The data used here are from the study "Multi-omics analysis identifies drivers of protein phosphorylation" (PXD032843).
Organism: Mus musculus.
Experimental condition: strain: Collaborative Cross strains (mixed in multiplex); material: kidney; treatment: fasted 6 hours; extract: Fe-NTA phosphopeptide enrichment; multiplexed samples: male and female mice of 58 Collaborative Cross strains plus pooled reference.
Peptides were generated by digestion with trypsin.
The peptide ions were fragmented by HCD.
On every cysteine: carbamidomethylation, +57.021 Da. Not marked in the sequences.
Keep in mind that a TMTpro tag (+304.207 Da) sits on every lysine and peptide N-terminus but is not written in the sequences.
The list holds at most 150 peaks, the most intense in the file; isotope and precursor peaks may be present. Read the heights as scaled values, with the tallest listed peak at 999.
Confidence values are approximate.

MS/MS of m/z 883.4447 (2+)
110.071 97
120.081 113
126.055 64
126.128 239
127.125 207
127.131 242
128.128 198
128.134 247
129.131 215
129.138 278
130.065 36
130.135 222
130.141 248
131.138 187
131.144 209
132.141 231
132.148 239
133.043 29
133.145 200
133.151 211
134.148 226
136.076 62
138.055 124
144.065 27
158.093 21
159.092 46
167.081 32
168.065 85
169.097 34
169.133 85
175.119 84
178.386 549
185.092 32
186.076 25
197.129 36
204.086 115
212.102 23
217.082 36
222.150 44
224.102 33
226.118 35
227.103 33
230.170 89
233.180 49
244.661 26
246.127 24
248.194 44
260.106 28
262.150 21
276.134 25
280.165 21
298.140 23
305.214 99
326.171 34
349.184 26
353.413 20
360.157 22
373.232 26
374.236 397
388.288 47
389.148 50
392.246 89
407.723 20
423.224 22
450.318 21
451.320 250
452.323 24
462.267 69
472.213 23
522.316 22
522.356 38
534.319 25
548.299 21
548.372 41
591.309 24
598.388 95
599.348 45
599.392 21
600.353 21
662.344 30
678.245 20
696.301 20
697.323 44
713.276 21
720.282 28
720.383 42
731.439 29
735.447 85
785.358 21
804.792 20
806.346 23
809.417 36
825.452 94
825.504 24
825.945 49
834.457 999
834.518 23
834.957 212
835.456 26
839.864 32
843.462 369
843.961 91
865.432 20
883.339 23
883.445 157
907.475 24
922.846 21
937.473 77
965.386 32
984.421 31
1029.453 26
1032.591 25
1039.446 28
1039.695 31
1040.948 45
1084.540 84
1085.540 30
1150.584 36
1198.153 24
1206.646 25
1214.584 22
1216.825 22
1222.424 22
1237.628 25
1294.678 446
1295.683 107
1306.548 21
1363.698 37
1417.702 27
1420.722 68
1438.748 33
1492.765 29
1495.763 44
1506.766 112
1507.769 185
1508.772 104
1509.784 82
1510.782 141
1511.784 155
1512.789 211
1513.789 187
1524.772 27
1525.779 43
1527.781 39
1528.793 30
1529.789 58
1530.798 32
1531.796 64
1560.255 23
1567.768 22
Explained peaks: imm. F = 120.081; tag reporter = 126.128; tag reporter = 127.125; tag reporter = 127.131; tag reporter = 128.128; tag reporter = 128.134; tag reporter = 129.131; tag reporter = 129.138; tag reporter = 130.135; tag reporter = 130.141; tag reporter = 131.138; tag reporter = 131.144; tag reporter = 132.141; tag reporter = 132.148; tag reporter = 133.145; tag reporter = 133.151; tag reporter = 134.148; y1-NH3 = 158.093; y1 = 175.119; y2 = 262.150; cleaved tag = 305.214; y3 = 349.184; y4 = 462.267; b1 = 472.213; y5 = 591.309; y6 = 662.344; b4-H3PO4 = 731.439; y7 = 809.417; precursor-H3PO4^2+ = 834.457; precursor-H3PO4^2+ iso1 = 834.957; precursor-H3PO4^2+ iso2 = 835.456; precursor^2+ = 883.445; y8 = 937.473; y9 = 1084.540; y9 iso1 = 1085.540; b8-H3PO4 = 1206.646; y11 = 1294.678; y11 iso1 = 1295.683; b9 = 1417.702
Likeliest peptide: S[Phospho]PLFQFAEISSR
Posterior probability: 99%
Close rivals: none close
Molecular formula: C71[13C]7H122N17[15N]2O25P; Monoisotopic mass: 1764.8772 Da; Protein match: HMG box transcription factor BBX (Bbx, Q8VBW5); Location: 242-253; Species: Mus musculus; Order not fixed by the main ion series: P2-L3